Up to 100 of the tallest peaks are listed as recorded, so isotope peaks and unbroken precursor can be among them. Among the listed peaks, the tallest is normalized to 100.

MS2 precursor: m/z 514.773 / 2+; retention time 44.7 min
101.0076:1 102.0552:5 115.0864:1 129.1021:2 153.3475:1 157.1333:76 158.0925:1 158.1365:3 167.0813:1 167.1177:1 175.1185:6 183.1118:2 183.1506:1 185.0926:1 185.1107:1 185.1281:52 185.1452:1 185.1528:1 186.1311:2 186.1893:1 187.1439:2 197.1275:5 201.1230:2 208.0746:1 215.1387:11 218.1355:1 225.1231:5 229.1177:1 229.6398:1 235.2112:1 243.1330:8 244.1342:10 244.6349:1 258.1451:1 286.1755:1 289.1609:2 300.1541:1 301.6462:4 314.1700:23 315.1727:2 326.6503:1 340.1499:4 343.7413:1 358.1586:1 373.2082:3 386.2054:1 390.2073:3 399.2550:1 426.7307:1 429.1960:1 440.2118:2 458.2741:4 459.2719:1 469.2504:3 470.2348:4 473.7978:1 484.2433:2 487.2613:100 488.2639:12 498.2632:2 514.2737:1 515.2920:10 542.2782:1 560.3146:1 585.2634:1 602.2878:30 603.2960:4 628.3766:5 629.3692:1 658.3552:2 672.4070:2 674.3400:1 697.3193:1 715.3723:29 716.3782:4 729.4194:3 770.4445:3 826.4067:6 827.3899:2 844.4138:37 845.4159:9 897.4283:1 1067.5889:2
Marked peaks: 175.1185 -> y1, 289.1609 -> y2, 390.2073 -> y3, 487.2613 -> y4, 244.1342 -> y4 2+, 602.2878 -> y5, 301.6462 -> y5 2+, 715.3723 -> y6, 844.4138 -> y7, 185.1281 -> b2, 314.1700 -> b3, 542.2782 -> b5, 158.0925 -> y1-NH3, 469.2504 -> y4-H2O, 470.2348 -> y4-NH3, 585.2634 -> y5-NH3, 826.4067 -> y7-H2O, 827.3899 -> y7-NH3, 167.1177 -> b2-H2O, 157.1333 -> a2, 286.1755 -> a3, 201.1230 -> internal ID-CO, 215.1387 -> internal LE-CO, 225.1231 -> internal LE-H2O, 229.1177 -> internal ID, 243.1330 -> internal LE, 340.1499 -> internal EID-H2O, 358.1586 -> internal EID, 102.0552 -> immonium E, 158.1365 -> a2 iso1, 186.1311 -> b2 iso1, 244.6349 -> y4 2+ iso1, 315.1727 -> b3 iso1, 488.2639 -> y4 iso1, 603.2960 -> y5 iso1, 716.3782 -> y6 iso1, 845.4159 -> y7 iso1
Proposed sequence: ALEIDPTNR (prob. 0.99)
PTMs: none
Theoretical neutral mass: 1027.5298 Da
Explained intensity: 86%
Taxon: Marchantia polymorpha
Residues the ladder does not order: A1-L2

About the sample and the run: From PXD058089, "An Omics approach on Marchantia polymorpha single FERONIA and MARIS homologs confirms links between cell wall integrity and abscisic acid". The sample under study is from Marchantia polymorpha. Conditions of this sample: run type: fraction series; material: thallus with rhizoids; pooled conditions: Tak-1, Tak-2, Mpfer-1, Mpmri-1; extract: strong cation exchange fractionation; fraction: SCX fraction 5. Digestion: trypsin. Tandem mass spectra were obtained on Q Exactive Plus by means of HCD fragmentation.